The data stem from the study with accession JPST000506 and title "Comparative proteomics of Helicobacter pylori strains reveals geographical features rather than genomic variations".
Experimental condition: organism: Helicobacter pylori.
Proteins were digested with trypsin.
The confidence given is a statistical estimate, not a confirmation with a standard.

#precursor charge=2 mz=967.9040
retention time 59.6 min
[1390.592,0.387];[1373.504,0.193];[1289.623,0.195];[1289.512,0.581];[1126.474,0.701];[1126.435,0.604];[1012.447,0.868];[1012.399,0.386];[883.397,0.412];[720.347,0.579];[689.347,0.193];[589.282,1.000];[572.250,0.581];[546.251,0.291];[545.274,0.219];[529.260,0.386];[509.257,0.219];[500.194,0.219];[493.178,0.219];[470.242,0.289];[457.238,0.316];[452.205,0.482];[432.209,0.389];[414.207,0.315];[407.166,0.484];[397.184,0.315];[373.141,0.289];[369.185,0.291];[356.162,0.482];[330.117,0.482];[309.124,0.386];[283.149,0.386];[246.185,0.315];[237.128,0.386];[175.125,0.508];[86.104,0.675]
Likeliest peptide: LGENMTYNEYMPTTDR (almost certain)
Mods: none
Molecular formula: C81H123N21O30S2
Mass error: -13.0 ppm
Bond coverage: 9 of 15
Observed mass: 1933.793 Da
Order not shown by the fragments: L1-N4, P12-D15
Assigned peaks:
175.125  y1
589.282  y5
720.347  y6
883.397  y7
1012.447  y8
1126.474  y9
1289.512  y10
1390.592  y11
414.207  b4
572.250  y5-NH3
397.184  b4-NH3